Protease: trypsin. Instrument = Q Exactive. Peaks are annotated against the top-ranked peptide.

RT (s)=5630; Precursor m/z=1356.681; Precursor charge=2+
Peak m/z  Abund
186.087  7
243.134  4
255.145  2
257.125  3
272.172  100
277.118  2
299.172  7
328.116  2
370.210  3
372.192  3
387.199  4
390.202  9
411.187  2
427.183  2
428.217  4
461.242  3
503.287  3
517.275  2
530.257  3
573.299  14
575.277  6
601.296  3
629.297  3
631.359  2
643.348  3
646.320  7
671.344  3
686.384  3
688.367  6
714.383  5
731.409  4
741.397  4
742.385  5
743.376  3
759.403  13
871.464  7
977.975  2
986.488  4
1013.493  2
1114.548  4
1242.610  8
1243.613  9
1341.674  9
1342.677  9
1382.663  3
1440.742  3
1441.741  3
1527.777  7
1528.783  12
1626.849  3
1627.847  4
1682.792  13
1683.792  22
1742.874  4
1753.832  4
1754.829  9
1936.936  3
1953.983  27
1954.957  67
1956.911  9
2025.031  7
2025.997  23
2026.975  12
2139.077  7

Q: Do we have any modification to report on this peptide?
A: No reportable modification.

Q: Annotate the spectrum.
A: 186.087 is b2, 243.134 is LE internal, 255.145 is y2-17, 257.125 is QQ internal, 272.172 is y2, 277.118 is EF internal, 299.172 is b3, 328.116 is PDD internal, 372.192 is LEF-18 internal, 387.199 is y3, 390.202 is LEF internal, 411.187 is b4-17, 427.183 is PDDV internal, 428.217 is b4, 461.242 is EFLA internal, 503.287 is LEFL internal, 573.299 is y5, 575.277 is b5, 671.344 is y12^2+, 686.384 is y6, 688.367 is b6, 731.409 is a7, 741.397 is b7-18, 759.403 is b7, 871.464 is y8, 986.488 is y9, 1114.548 is y10, 1242.610 is y11, 1243.613 is y11 13C, 1341.674 is y12, 1342.677 is y12 13C, 1440.742 is y13, 1441.741 is y13 13C, 1527.777 is y14, 1528.783 is y14 13C, 1626.849 is y15, 1627.847 is y15 13C, 1936.936 is y18-17, 2026.975 is b19

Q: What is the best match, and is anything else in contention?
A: GQLEFLAPDDVSVVQQDNAISVDPR 0.99

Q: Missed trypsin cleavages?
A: There are none.

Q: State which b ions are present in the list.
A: b2, b3, b4, b5, b6, b7 and b19.